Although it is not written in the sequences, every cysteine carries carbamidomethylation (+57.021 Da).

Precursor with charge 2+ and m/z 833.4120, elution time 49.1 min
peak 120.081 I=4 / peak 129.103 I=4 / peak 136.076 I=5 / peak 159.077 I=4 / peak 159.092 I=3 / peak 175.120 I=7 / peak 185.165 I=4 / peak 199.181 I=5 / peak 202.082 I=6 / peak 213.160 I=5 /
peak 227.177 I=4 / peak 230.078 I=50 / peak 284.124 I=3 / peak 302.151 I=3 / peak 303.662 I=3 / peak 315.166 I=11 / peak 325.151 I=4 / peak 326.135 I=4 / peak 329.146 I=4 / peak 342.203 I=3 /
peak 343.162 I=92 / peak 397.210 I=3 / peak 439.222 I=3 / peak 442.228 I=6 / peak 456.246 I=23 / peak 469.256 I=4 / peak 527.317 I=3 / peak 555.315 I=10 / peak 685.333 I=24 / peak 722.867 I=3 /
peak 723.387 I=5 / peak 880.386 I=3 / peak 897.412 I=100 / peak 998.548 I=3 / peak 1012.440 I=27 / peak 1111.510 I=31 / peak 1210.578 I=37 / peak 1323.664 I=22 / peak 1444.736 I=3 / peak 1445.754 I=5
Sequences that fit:
#1 NDIIVVDPDSEFFR, 0.99
PTMs: none
Elemental formula: C75H112N18O25
Calculated mass: 1664.8046 Da
Intensity explained: 89%
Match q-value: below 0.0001
Order taken from the database: N1-D2, P8-D9, S10-E11
Fragment annotation:
mz,ion
120.081,imm(F)
175.120,y1
185.165,int. IV-CO
199.181,int. II-CO
202.082,a2
213.160,int. IV
227.177,int. II
230.078,b2
315.166,a3
325.151,b3-H2O
326.135,b3-NH3
342.203,int. DII
343.162,b3
439.222,b4-NH3
456.246,b4
469.256,y3
527.317,a5
555.315,b5
685.333,y5
880.386,y7-NH3
897.412,y7
1012.440,y8
1111.510,y9
1210.578,y10
1323.664,y11

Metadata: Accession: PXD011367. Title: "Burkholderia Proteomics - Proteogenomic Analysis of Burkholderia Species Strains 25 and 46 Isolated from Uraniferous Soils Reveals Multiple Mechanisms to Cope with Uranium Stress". Sample origin: Burkholderia sp. H5.7(2011). Sample details: strain: SRS-46; genome: SAMN08567954; material: cells; treatment: untreated (no uranium); dose: 0 µM uranium; time: 1 day; medium: 4 M medium with 0.04% yeast extract. The digesting enzyme was trypsin. Acquired on Q Exactive.